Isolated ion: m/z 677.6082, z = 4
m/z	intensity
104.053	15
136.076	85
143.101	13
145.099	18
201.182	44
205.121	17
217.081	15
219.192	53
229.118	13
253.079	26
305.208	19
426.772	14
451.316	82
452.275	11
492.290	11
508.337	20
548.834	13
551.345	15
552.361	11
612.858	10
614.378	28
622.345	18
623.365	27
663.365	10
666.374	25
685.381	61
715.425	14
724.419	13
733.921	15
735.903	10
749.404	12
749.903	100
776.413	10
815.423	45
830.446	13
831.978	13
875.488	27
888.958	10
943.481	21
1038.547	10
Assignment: [iTRAQ8plex]-K[iTRAQ8plex]DMLTGDEMFTDTYK[iTRAQ8plex] (prob. 0.99)
Mods: an iTRAQ 8-plex tag on the N-terminus, an iTRAQ 8-plex tag on K1 and an iTRAQ 8-plex tag on K15
Formula: C98[13C]21H191N26[15N]3O37S2
Precursor error: +0.9 ppm
Matched intensity: 51%
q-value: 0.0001
Measured neutral mass: 2706.404 Da
Specificity: one end was not made by the enzyme
Order taken from the database: K1-D2, T5-D7
Marked peaks: b8(2+) 749.903, imm(Y) 136.076, y1 451.316, b7(2+) 685.381, b9(2+) 815.423, y2 614.378, imm(M) 104.053, TD internal 217.081, b2(2+) 426.772, y3 715.425, y4 830.446, b4(2+) 548.834, b3(2+) 492.290, b10(2+) 888.958

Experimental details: The specimen is from Penaeus vannamei. The sample: material: hepatopancreas; treatment: white spot syndrome virus infection; time: 12 h post infection. The digestion used trypsin. What were the spectra measured on? Q Exactive HF.